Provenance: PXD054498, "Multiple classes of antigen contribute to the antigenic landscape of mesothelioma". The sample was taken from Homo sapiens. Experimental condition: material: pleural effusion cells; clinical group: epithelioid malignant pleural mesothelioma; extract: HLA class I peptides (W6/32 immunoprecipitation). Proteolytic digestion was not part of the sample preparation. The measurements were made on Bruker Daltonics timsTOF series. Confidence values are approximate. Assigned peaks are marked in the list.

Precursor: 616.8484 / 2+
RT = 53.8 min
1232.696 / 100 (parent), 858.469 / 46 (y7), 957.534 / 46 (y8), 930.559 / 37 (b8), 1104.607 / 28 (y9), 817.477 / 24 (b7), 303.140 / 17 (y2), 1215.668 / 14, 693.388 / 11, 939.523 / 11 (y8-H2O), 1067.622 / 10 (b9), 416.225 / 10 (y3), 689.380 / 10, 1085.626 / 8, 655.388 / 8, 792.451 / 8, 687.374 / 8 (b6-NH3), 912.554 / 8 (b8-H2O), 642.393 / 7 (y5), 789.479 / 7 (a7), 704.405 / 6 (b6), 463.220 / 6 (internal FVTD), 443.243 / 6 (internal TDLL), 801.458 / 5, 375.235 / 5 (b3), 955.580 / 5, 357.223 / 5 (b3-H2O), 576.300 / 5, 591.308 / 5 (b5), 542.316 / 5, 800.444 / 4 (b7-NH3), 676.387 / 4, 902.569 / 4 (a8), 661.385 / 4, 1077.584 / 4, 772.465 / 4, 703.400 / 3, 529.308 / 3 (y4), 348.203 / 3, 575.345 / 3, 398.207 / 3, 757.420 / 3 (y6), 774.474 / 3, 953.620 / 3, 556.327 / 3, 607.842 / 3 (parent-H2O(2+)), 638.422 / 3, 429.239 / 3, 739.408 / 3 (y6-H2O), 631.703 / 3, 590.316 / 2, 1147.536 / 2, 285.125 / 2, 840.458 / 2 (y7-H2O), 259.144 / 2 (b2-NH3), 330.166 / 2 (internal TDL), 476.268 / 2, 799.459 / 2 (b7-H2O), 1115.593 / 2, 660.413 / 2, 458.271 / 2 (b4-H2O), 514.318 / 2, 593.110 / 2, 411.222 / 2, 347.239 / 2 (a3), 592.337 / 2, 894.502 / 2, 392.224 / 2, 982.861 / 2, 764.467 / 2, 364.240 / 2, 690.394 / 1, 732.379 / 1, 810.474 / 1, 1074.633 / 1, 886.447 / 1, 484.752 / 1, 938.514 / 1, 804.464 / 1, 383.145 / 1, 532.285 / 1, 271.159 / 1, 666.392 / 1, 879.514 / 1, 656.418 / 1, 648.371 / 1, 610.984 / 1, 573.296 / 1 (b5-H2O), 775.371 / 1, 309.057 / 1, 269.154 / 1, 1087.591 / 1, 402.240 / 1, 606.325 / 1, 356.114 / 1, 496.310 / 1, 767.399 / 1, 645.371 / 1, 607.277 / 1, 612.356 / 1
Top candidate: KFVTDLLLHF
Match confidence: 0.99
PTMs: none
Elemental formula: C61H93N13O14
Calculated monoisotopic mass: 1231.6965 Da
Explained intensity: 69%
Bonds covered: 9 of 9
Protein match: PH-interacting protein (PHIP, Q8WWQ0)
Residues: 1250-1259
Species: Homo sapiens
Precursor neutral mass: 1231.682 Da
Residues whose order the peaks leave open: none